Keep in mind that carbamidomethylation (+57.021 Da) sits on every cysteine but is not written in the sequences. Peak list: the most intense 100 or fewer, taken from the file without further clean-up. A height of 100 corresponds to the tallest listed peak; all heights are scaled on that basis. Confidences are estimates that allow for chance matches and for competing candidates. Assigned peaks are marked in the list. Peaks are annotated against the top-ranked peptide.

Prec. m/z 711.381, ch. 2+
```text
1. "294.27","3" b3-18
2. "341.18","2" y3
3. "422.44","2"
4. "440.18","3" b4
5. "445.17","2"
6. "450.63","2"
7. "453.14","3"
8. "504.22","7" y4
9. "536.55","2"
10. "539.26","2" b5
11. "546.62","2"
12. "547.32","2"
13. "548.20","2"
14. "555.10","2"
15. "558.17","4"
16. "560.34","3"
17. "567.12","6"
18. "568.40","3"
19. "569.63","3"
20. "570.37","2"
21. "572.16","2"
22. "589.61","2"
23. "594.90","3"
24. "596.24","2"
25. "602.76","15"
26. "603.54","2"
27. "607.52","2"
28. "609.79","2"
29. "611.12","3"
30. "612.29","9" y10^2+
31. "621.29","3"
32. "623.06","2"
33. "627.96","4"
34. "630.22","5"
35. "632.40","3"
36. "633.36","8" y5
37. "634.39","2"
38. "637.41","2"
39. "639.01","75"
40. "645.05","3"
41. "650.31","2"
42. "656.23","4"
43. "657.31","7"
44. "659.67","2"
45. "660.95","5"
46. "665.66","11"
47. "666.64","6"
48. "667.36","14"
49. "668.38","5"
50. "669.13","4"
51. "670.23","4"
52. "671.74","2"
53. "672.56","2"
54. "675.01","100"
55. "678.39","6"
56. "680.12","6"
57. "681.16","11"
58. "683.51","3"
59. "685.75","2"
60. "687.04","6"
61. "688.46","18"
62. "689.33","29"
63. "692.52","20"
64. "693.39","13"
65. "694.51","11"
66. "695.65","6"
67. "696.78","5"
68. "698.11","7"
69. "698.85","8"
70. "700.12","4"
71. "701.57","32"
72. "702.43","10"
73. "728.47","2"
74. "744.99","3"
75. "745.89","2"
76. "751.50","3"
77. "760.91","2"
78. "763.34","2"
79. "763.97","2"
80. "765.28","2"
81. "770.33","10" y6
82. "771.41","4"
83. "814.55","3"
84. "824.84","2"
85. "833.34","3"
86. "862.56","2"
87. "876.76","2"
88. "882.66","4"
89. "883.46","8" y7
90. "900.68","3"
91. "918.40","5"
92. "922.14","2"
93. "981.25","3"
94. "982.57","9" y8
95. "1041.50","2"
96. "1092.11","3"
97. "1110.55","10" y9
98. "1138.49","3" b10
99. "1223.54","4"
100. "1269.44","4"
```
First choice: TPIQVLHEYGMK(+6)
Confidence in the match: highly likely
Molecular formula: C58[13C]6H102N16O18S; Matched intensity: 11%; Cleavages seen: 9 of 11; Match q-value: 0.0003; Taxon: Mus musculus; Stretches of unproven order: T1-P2, M11-K12

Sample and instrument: Origin (species): Mus musculus. Sample conditions: strain: TtT/GF; material: cultured cells; silac mix: vehicle (light) and TGFβ (heavy); fraction: fraction 14. The protein sample was treated with trypsin for digestion. Mass spectrometer: LTQ Orbitrap. The fragment scans are low resolution (about ±0.5 m/z).